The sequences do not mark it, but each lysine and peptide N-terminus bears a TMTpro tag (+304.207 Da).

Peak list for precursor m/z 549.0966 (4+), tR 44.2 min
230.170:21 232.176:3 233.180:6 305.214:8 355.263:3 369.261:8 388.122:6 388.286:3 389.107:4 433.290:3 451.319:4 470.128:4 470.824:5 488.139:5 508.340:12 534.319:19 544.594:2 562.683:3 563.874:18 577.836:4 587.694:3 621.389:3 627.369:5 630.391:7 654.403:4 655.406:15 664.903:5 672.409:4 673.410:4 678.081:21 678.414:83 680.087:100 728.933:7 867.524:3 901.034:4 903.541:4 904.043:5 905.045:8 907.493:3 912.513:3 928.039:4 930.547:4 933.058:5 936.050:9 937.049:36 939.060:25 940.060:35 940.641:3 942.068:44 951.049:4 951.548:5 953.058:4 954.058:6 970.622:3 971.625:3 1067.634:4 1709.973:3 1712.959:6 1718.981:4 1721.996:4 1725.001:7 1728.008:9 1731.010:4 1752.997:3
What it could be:
#1 KQSDSVKGK: very strong, 99%
Mods: only the fixed ones | Error: -2.8 ppm | Explained intensity: 17% | Neutral mass: 2192.357 Da
Marked peaks: 305.21 tag ion; 369.26 b1^2; 433.29 b2^2; 451.32 y1; 470.82 y3^2; 508.34 y2; 534.32 b4^2; 544.59 precursor-H2O^4; 562.68 b7^3; 563.87 y5^2; 577.84 b5^2; 621.39 y6^2; 627.37 b6^2; 664.90 y7^2; 728.93 y8^2; 940.64 y3; 1067.63 b4

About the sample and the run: The sample was obtained from Homo sapiens. The sample: strain: SK-MEL-28; material: melanoma cells. Digestion of the proteins employed trypsin. These are HCD spectra acquired on Orbitrap Exploris 480.